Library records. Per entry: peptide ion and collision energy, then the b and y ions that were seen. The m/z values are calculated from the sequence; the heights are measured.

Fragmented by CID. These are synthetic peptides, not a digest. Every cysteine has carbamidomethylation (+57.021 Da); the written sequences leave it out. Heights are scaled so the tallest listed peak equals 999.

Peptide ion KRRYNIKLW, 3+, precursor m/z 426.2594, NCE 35
143.105	4	b2 2+
205.097	221	y1
221.156	10	b3 2+
223.642	3	y3 2+
280.184	3	y4 2+
285.203	6	b2
318.181	50	y2
337.205	11	y5 2+
359.709	28	b5 2+
416.251	238	b6 2+
418.737	4	y6 2+
441.304	7	b3
446.276	10	y3
480.299	547	b7 2+
496.787	14	y7 2+
536.841	999	b8 2+
559.360	17	y4
574.838	17	y8 2+
604.368	5	b4
673.403	2	y5
718.411	2	b5
831.495	3	b6
836.466	3	y6
959.590	1	b7
992.568	1	y7

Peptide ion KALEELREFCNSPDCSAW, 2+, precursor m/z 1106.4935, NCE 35
313.223	2	b3
363.166	3	y3
442.266	24	b4
523.197	53	y4
571.309	25	b5
638.224	11	y5
638.821	11	b10 2+
684.393	36	b6
695.843	12	b11 2+
735.277	312	y6
739.359	37	b12 2+
787.885	13	b13 2+
821.343	13	y13 2+
822.309	149	y7
840.494	116	b7
845.399	180	b14 2+
885.864	9	y14 2+
925.414	135	b15 2+
936.352	53	y8
950.385	39	y15 2+
968.930	136	b16 2+
969.536	216	b8
1004.449	999	b17 2+
1006.927	23	y16 2+
1042.446	31	y17 2+
1096.382	6	y9
1116.605	229	b9
1243.451	54	y10
1276.635	52	b10
1372.493	38	y11
1390.678	285	b11
1477.710	383	b12
1528.594	102	y12
1574.763	13	b13
1641.678	83	y13
1689.790	212	b14
1770.721	57	y14
1849.821	4	b15
1899.764	30	y15
1936.853	1	b16

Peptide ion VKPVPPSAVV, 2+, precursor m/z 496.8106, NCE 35
217.155	46	y2
228.171	175	b2
261.176	1	b5 2+
288.192	7	y3
325.223	113	b3
353.218	303	b7 2+
375.224	13	y4
388.737	202	b8 2+
424.292	691	b4
438.271	999	b9 2+
447.276	95	y9 2+
472.277	55	y5
521.345	29	b5
569.329	975	y6
618.397	11	b6
668.398	7	y7
705.429	59	b7
765.451	612	y8
776.466	279	b8
875.535	250	b9
893.545	13	y9

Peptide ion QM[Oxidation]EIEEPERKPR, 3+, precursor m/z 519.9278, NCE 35
175.119	17	y1
200.637	1	y3 2+
272.172	26	y2
276.101	18	b2
278.688	130	y4 2+
343.209	7	y5 2+
391.735	879	y6 2+
400.267	34	y3
405.144	7	b3
456.257	999	y7 2+
518.228	1	b4
520.778	112	y8 2+
556.368	13	y4
577.320	326	y9 2+
579.758	11	b9 2+
641.841	845	y10 2+
643.806	16	b10 2+
647.271	29	b5
685.410	9	y5
692.332	37	b11 2+
715.359	37	y11 2+
776.313	12	b6
782.463	4	y6
873.366	1	b7
911.506	1	y7
1002.408	1	b8
1158.510	1	b9

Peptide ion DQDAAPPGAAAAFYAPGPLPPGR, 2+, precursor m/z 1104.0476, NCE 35
329.193	1	y3
359.120	3	b3
426.246	48	y4
430.157	3	b4
501.194	22	b5
539.330	1	y5
586.317	1	y11 2+
598.247	5	b6
621.835	1	y12 2+
636.383	6	y6
657.354	1	y13 2+
693.404	7	y7
695.299	1	b7
728.391	1	y15 2+
752.321	3	b8
756.902	2	y16 2+
790.457	210	y8
805.428	6	y17 2+
823.358	22	b9
853.954	999	y18 2+
861.494	90	y9
889.473	25	y19 2+
894.395	20	b10
924.991	5	y20 2+
965.432	19	b11
982.505	7	y21 2+
1024.557	64	y10
1036.469	28	b12
1046.534	7	y22 2+
1171.626	53	y11
1183.538	36	b13
1242.663	40	y12
1313.700	37	y13
1346.601	59	b14
1384.737	37	y14
1417.638	134	b15
1455.774	9	y15
1512.796	6	y16
1514.691	4	b16
1571.713	4	b17
1609.849	27	y17
1668.765	1	b18
1706.901	132	y18
1777.938	7	y19
1781.849	61	b19
1848.976	1	y20
1878.902	2	b20
1964.002	1	y21
1975.955	1	b21

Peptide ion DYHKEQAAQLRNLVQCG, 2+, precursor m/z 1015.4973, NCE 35
364.129	59	y3
416.156	131	b3
463.197	25	y4
472.217	3	b8 2+
480.258	3	y8 2+
536.246	4	b9 2+
544.251	109	b4
544.287	109	y9 2+
576.281	20	y5
615.325	13	y11 2+
670.839	21	b11 2+
673.294	138	b5
679.354	13	y12 2+
690.324	67	y6
727.860	27	b12 2+
784.402	130	b13 2+
801.353	90	b6
807.923	190	y14 2+
833.937	393	b14 2+
846.425	376	y7
872.390	126	b7
876.452	406	y15 2+
897.966	932	b15 2+
943.427	154	b8
957.984	999	y16 2+
959.509	364	y8
977.981	359	b16 2+
1071.485	165	b9
1087.568	253	y9
1158.605	365	y10
1184.569	193	b10
1229.642	309	y11
1340.671	188	b11
1357.700	307	y12
1454.714	43	b12
1486.743	431	y13
1567.798	122	b13
1614.838	143	y14
1666.866	307	b14
1751.897	2	y15
1794.925	9	b15

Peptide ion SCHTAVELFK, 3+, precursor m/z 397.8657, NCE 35
147.113	106	y1
193.068	13	b3 2+
204.136	27	y3 2+
243.592	78	b4 2+
248.070	48	b2
268.658	21	y4 2+
279.110	220	b5 2+
294.181	154	y2
318.192	297	y5 2+
328.645	225	b6 2+
353.710	26	y6 2+
385.129	95	b3
393.166	12	b7 2+
404.234	4	y7 2+
407.265	378	y3
449.708	60	b8 2+
472.764	147	y8 2+
486.177	45	b4
523.242	10	b9 2+
536.308	999	y4
552.779	249	y9 2+
557.214	316	b5
635.376	450	y5
656.282	118	b6
706.413	32	y6
785.325	41	b7
807.461	10	y7
898.409	23	b8